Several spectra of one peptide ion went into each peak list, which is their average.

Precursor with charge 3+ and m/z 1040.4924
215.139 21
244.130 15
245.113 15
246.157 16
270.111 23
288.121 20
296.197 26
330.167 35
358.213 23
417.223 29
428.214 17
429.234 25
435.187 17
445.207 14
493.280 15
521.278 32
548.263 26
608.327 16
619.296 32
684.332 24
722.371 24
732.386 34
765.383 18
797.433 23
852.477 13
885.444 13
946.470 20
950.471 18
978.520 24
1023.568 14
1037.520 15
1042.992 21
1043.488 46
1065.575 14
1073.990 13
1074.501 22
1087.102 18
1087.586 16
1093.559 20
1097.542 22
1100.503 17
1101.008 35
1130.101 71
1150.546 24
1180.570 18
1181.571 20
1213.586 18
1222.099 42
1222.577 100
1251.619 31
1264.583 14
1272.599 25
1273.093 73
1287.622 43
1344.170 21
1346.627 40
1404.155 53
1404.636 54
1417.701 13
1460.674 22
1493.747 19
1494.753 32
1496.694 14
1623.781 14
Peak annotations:
* 417.223 = y(4)
* 548.263 = y(5)
* 619.296 = y(6)
* 732.386 = y(7)
* 978.520 = y(9)
* 1093.559 = y(10)
* 1180.570 = y(11)
* 1251.619 = y(12)
* 1493.747 = y(15)
* 885.444 = y(17)++
* 1042.992 = y(20)++
* 1100.503 = y(21)++
* 1222.099 = y(24)++
* 1272.599 = y(25)++
* 429.234 = b(4)
* 1213.586 = y(24)-NH3++
* 296.197 = b(3)-H2O
* 1074.501 = b(11)-H2O
* 244.130 = internal GSV
* 330.167 = internal TID
* 1043.488 = y(20)++ M+1
* 1101.008 = y(21)++ M+1
* 1181.571 = y(11) M+1
* 1273.093 = y(25)++ M+1
* 1494.753 = y(15) M+1
Candidate: VTIDFTGSVDGEEFEGGKASDFVLAMGQGR
Match probability: 0.99
Lower-ranked matches: none found
PTMs: none
Protein: Trigger factor (tig, P0A850)
Location: 164-193
Taxon: Escherichia coli
Residues the ladder does not order: V1-D4, G7-V9, G11-E13, F14-E15, G16-K18, F22-V23, G27-R30

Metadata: The sample is from Escherichia coli. Fragmented by HCD.